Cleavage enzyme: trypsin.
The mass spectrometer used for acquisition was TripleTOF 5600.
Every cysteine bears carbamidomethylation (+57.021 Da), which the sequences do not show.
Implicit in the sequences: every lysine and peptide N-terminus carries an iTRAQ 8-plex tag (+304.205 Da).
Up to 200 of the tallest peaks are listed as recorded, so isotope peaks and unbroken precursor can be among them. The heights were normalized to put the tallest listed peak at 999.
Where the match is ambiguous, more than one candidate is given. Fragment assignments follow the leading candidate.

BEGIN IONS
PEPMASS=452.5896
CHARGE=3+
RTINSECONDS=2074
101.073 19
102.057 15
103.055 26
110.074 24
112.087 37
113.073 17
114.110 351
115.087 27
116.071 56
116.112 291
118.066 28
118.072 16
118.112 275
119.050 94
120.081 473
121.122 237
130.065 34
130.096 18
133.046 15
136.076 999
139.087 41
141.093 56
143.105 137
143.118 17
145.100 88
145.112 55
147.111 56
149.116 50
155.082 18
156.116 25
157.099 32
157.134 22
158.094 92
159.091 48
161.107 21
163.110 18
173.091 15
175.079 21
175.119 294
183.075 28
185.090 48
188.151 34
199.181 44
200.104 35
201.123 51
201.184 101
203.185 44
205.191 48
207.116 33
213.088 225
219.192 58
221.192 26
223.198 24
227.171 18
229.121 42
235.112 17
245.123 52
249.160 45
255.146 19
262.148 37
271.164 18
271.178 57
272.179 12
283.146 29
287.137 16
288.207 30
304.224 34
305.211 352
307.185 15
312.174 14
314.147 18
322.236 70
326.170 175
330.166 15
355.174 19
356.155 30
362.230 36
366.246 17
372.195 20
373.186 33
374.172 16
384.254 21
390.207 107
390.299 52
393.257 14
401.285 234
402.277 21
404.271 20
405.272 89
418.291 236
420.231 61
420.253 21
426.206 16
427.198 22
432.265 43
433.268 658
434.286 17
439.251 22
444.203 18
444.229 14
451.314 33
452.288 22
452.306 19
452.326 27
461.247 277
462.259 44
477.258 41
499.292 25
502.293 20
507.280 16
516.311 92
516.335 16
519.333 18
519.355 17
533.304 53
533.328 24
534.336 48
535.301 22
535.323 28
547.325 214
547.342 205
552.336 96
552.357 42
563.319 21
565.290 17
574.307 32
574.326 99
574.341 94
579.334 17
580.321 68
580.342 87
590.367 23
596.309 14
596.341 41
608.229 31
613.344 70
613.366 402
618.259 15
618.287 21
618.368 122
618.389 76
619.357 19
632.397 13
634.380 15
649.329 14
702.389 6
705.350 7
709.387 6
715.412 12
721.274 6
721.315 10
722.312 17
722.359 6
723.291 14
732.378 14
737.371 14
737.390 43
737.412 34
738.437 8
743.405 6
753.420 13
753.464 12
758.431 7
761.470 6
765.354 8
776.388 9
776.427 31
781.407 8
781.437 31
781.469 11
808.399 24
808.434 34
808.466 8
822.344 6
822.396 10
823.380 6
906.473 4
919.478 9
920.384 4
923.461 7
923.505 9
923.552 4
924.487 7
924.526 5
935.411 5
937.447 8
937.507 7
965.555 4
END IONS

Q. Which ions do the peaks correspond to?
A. 112.09 immonium R-NH3, 114.11 reporter, 116.11 reporter, 118.11 reporter, 121.12 reporter, 136.08 immonium Y, 158.09 y1-NH3, 175.12 y1, 185.09 internal-PD-CO, 213.09 internal-PD, 271.18 y2-NH3, 272.18 y2-NH3+i, 288.21 y2, 305.21 tag ion, 307.19 y5²⁺, 326.17 internal-PDL, 384.25 y3-NH3, 401.29 y3, 405.27 a1, 433.27 b1, 462.26 y7²⁺, 499.29 y4-NH3, 516.31 y4, 552.34 a2, 563.32 b2-NH3, 580.34 b2, 596.34 y5-NH3, 613.37 y5, 715.41 a3, 743.41 b3, 758.43 y6-H2O, 776.43 y6, 906.47 y7-NH3, 923.51 y7

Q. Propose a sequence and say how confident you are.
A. QFYPDLIR
Certainty: confident
Probable second peptide in the scan: IEAYLAQSR, 3+, precursor 452.26. Ions: 262.15 y2, 390.21 y3, 461.25 y4, 547.34 b2, 737.39 y6, 781.44 b4, 808.43 y7, 965.56 b6